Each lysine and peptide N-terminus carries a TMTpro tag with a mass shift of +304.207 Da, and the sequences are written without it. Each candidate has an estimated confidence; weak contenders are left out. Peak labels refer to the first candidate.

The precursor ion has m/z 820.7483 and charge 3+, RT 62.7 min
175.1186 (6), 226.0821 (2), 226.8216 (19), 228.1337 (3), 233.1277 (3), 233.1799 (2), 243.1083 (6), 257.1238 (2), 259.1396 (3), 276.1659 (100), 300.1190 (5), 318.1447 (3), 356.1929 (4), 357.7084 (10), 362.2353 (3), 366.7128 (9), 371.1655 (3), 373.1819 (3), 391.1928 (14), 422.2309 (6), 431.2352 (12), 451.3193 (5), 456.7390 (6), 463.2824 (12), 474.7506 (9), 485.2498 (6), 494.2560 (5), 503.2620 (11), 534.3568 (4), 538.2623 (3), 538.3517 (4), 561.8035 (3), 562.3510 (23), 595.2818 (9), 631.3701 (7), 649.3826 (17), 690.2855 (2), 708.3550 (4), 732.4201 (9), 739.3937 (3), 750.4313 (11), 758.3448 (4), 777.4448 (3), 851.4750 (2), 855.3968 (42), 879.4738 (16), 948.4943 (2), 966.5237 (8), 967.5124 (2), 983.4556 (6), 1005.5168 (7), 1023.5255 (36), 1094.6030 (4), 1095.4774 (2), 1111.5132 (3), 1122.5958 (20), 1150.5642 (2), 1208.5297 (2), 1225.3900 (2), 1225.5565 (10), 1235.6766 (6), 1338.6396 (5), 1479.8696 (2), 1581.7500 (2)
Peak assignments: 175.1186 = y1 +R, 276.1659 = y2 +T, 391.1928 = y3 +N(deam), 538.2623 = y4 +F, 595.2818 = y5 +G, 758.3448 = y6 +Y, 855.3968 = y7 +P, 983.4556 = y8 +Q, 1111.5132 = y9 +Q, 1225.5565 = y10 +N, 1338.6396 = y11 +L, 1581.7500 = y14 +SGV, 362.2353 = b1 +G, 463.2824 = b2 +T, 562.3510 = b3 +V, 649.3826 = b4 +S, 750.4313 = b5 +T, 879.4738 = b6 +E, 1023.5255 = b8 +SG, 1122.5958 = b9 +V, 1235.6766 = b10 +L, 259.1396 = y2-17, 373.1819 = y3-18, 371.1655 = y6-17^2, 1208.5297 = y10-17, 631.3701 = b4-18, 732.4201 = b5-18, 948.4943 = b7-18, 1005.5168 = b8-18, 534.3568 = a3, 851.4750 = a6, 1094.6030 = a9, 228.1337 = int(LN), 243.1083 = int(NQ), 257.1238 = int(QQ), 318.1447 = int(PYG), 356.1929 = int(LNQ)
Interpretation: GTVSTESGVLNQQPYGFN(deam)TR (0.99)
PTMs: deamidation on N18; Formula: C100[13C]7H167N27[15N]2O37; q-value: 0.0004

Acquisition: enzyme=trypsin. Acquisition instrument: Orbitrap Fusion Lumos.